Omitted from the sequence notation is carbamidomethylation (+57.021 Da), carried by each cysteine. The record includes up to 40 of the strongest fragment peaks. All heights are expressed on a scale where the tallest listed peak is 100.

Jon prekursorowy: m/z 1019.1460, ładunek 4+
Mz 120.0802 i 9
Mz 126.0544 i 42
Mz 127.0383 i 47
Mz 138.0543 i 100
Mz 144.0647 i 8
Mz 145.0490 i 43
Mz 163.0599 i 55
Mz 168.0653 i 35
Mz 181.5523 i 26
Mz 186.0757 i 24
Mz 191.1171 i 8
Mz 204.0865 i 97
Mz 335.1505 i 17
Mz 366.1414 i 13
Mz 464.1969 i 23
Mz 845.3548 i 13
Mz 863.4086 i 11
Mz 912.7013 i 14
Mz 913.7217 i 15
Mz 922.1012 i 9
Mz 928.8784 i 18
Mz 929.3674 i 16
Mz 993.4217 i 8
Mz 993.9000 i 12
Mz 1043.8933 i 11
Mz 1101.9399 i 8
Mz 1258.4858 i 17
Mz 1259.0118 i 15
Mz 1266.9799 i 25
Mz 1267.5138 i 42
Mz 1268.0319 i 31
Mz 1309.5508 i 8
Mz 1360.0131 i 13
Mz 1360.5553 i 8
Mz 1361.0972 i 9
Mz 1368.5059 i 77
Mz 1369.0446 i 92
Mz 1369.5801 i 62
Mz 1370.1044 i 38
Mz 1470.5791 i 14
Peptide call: unassigned
Measured neutral mass: 4072.555 Da

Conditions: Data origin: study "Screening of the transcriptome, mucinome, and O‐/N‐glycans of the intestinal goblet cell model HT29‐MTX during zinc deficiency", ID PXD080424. Organism(s): Homo sapiens. Proteolytic enzyme: trypsin. MS/MS on Orbitrap Eclipse, fragmentation by HCD.